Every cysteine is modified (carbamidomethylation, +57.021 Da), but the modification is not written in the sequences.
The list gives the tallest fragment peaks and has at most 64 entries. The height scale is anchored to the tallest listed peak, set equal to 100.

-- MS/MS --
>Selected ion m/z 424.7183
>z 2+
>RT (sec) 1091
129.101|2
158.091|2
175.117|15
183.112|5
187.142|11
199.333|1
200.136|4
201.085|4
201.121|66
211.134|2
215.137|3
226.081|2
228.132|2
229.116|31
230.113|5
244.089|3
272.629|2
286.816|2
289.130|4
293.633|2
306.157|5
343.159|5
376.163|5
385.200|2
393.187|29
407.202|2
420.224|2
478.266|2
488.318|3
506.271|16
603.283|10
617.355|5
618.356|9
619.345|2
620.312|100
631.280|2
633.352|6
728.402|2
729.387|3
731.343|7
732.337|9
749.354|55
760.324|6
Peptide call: VENLSMR
Conf.: 99%
Could also be: none in contention
Elemental formula: C34H61N11O12S; Order not fixed by the main ion series: none
Labelled peaks: 158.091 = y1-NH3+ | 175.117 = y1+ | 200.136 = int(NL-CO) | 201.121 = a2+ | 226.081 = int(EN-H2O) | 228.132 = int(NL) | 229.116 = b2+ | 244.089 = int(EN) | 289.130 = y2-NH3+ | 306.157 = y2+ | 343.159 = b3+ | 376.163 = y3-NH3+ | 393.187 = y3+ | 506.271 = y4+ | 603.283 = y5-NH3+ | 620.312 = y5+ | 731.343 = y6-H2O+ | 749.354 = y6+

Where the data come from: Digested with trypsin. Acquired on Orbitrap Exploris 480 with HCD.